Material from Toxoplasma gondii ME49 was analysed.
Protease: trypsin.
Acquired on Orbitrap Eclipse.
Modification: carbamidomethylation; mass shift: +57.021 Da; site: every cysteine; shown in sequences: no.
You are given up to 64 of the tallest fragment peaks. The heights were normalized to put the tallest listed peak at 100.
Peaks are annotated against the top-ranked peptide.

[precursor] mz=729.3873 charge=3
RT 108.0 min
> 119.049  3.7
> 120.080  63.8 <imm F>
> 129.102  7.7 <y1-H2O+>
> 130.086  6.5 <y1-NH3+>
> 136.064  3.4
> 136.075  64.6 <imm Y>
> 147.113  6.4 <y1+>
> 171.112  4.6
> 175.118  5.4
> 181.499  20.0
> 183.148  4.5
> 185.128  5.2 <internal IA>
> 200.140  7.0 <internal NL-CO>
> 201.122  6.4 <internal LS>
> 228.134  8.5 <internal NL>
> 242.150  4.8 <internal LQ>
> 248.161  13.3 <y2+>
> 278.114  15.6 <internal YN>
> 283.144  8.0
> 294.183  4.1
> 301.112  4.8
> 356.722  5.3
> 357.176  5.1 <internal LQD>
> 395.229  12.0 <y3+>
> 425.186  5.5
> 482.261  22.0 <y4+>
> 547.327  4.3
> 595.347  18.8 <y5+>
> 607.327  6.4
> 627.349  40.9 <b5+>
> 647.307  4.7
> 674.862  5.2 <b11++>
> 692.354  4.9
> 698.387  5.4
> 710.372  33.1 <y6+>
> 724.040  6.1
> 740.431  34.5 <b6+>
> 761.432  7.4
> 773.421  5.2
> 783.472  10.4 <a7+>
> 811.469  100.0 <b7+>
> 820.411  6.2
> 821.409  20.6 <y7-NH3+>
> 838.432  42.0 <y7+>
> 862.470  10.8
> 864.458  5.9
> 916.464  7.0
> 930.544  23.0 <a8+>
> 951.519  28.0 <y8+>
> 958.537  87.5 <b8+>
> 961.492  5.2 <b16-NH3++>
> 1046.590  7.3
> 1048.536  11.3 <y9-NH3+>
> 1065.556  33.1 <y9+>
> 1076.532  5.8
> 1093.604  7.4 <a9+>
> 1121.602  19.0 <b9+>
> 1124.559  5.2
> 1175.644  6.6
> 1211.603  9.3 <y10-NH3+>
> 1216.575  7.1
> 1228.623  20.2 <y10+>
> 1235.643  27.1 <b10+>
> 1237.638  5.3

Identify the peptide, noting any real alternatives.
1. LRLEDIAFYNLQDLSFTK: 99%

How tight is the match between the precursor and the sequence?
Theory gives m/z 729.3879; the error is then -0.8 ppm.

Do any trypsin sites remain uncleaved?
The sequence shows 1: after R2.